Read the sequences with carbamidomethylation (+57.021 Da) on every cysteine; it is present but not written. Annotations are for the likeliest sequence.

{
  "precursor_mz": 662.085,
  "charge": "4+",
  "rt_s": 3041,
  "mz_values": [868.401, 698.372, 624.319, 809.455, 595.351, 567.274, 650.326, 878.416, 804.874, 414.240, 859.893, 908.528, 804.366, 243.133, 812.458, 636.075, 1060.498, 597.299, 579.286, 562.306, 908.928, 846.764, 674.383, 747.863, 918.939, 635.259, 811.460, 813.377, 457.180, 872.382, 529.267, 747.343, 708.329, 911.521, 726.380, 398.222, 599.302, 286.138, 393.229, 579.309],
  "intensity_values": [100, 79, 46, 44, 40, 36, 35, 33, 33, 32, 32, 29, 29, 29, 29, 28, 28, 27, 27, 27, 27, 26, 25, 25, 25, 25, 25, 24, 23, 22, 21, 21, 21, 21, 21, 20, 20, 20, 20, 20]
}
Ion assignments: 286.138 [internal LGD], 414.240 [y3-18], 567.274 [y9^2+], 674.383 [y5], 698.372 [b7], 747.343 [y12^2+], 804.366 [y13^2+], 804.874 [y13^2+ 13C], 811.460 [b8], 859.893 [y14-17^2+], 868.401 [y14^2+], 908.928 [y15-18^2+], 1060.498 [y18^2+]
Suggested sequence: AVELLGDIVQNCSLEDSQIEKER - 0.90
Calculated monoisotopic mass: 2644.3014 Da
Intensity explained: 40%
Protein match: Cytochrome b-c1 complex subunit 1, mitochondrial (UQCRC1, P31930)
Location: 143-165
Observed mass: 2644.311 Da

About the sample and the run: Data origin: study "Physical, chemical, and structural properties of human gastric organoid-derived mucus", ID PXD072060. The study covers Homo sapiens and Sus scrofa domesticus. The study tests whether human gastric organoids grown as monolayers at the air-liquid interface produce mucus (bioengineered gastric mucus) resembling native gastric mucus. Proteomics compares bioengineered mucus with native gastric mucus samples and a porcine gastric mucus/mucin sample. Protein digestion was performed with trypsin. Instrument: Bruker Daltonics timsTOF series.